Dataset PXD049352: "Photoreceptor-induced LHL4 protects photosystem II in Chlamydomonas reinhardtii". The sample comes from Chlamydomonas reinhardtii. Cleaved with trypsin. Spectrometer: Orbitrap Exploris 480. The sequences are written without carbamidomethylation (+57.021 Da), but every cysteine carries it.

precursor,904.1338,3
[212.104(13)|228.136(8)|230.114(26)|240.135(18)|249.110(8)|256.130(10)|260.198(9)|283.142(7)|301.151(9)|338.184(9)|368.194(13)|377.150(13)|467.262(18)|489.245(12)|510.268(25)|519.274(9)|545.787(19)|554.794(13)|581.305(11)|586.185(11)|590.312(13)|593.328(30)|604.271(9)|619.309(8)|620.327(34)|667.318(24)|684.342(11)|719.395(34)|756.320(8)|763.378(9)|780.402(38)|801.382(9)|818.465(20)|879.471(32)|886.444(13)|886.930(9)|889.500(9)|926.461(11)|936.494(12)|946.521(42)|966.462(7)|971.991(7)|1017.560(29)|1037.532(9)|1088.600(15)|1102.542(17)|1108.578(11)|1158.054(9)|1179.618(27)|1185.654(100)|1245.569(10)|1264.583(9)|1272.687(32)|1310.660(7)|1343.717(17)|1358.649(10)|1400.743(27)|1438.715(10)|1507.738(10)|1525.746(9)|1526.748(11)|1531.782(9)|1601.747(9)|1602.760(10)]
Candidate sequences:
1. TVHSGNALVGTAAMGASPAAGAVVSSADLK (0.99)
PTMs: none
Molecular formula: C114H192N34O40S
Monoisotopic mass: 2709.3756 Da
Precursor mass error: +1.5 ppm
Intensity explained: 80%
Backbone bonds with an ion: 20 of 29
Protein's organism: Chlamydomonas reinhardtii
Stretches of unproven order: T1-H3, S4-A7, S25-D28, L29-K30
Annotation:
int GTA-H2O 212.104
int GAV 228.136
int GTA 230.114
int PAA 240.135
int ASP 256.130
y2 260.198
int GTAA 301.151
b3 338.184
int PAAGA 368.194
int PAAGAV 467.262
b11-H2O^2 510.268
b11^2 519.274
b12-H2O^2 545.787
b12^2 554.794
b13-H2O^2 581.305
b13^2 590.312
y13^2 593.328
y6 620.327
b7 667.318
b15^2 684.342
y7 719.395
b17^2 763.378
b8 780.402
y8 818.465
b9 879.471
y9 889.500
b10 936.494
y10 946.521
y11 1017.560
b11 1037.532
y12 1088.600
b12 1108.578
b13 1179.618
y13 1185.654
y14 1272.687
b14 1310.660
y15 1343.717
y16 1400.743
b16 1438.715
b17-H2O 1507.738
b17 1525.746
b17+i 1526.748
y17 1531.782